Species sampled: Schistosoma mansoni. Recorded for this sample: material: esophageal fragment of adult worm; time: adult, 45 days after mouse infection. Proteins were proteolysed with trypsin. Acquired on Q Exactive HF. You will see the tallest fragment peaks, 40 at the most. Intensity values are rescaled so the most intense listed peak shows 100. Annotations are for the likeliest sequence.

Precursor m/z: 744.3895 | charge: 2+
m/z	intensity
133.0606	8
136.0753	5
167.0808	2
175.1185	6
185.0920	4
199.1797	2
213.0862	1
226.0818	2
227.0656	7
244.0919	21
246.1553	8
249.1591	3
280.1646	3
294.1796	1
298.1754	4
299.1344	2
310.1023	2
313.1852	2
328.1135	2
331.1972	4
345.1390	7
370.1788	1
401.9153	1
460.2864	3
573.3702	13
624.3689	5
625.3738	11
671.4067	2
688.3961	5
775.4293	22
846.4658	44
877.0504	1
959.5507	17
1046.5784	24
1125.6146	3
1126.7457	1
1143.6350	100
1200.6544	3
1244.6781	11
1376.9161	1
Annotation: {"y(1)": 175.1185, "y(2)": 246.1553, "y(4)": 460.2864, "y(5)": 573.3702, "y(6)": 688.3961, "y(7)": 775.4293, "y(8)": 846.4658, "y(9)": 959.5507, "y(10)": 1046.5784, "y(11)": 1143.6350, "y(12)": 1244.6781, "b(2)": 244.0919, "b(3)": 345.1390, "y(11)-H2O": 1125.6146, "b(2)-H2O": 226.0818, "b(2)-NH3": 227.0656, "b(3)-NH3": 328.1135, "internal PS-H2O": 167.0808, "internal PS": 185.0920, "internal PSI-H2O": 280.1646, "internal PSI": 298.1754}
Rank 1: DQTPSIASDITIAR (99%)
Formula: C62H106N18O24; Theoretical neutral mass: 1486.7627 Da; Mass error: +1.1 ppm; Explained intensity: 84%; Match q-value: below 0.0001; Protein match: Galectin domain-containing protein (A0A3Q0KNB5); Organism: Schistosoma mansoni; Residues the ladder does not order: D1-Q2, T11-I12